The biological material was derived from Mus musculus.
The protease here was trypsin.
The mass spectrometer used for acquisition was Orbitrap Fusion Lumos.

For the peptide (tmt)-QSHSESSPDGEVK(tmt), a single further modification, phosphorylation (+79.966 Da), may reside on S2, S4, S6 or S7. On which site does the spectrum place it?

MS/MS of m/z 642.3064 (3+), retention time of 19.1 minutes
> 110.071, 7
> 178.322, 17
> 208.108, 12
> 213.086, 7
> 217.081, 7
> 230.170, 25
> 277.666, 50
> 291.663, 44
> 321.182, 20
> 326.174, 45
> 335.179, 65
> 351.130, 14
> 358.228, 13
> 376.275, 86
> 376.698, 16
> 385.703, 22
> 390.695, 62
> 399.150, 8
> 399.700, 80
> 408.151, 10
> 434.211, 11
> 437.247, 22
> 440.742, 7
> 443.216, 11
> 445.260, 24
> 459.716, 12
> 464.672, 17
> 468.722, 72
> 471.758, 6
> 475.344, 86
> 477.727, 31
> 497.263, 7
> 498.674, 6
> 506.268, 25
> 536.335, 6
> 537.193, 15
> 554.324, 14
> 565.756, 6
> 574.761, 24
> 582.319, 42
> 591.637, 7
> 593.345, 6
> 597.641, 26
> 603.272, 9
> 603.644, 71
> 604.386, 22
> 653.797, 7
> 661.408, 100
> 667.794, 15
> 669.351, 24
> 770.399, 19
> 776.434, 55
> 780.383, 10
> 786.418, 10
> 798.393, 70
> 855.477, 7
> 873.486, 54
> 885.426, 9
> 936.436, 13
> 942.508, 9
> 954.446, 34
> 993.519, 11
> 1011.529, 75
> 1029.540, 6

Localized to S7: (tmt)-QSHSESS(ph)PDGEVK(tmt). The fragment evidence, b6++ at 443.216 and b6 at 885.426, agrees with S7 but not with S6. There is a fit between b4++ at 335.179, b5++ at 399.700 and b5 at 798.393 and S7, and none between b4++ at 335.179, b5++ at 399.700 and b5 at 798.393 and S4. On the basis of b4++ at 335.179, b5++ at 399.700 and b5 at 798.393, the site that fits is S7, not S2.

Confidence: 98%
Fragment ions:
  110.071 immonium H
  213.086 PD internal
  217.081 SE internal
  230.170 whole tag
  291.663 b3++
  326.174 b4-H2O++
  335.179 b4++
  358.228 b1
  376.275 y1
  390.695 b5-H2O++
  399.150 PDGE internal
  399.700 b5++
  434.211 b6-H2O++
  437.247 y6++
  443.216 b6++
  445.260 b2
  471.758 y7-H3PO4++
  475.344 y2
  477.727 b7-H3PO4++
  554.324 a3
  582.319 b3
  604.386 y3
  661.408 y4
  669.351 b4
  770.399 a5
  776.434 y5
  780.383 b5-H2O
  798.393 b5
  855.477 y6-H2O
  873.486 y6
  885.426 b6
  942.508 y7-H3PO4
  954.446 b7-H3PO4
  1029.540 y8-H3PO4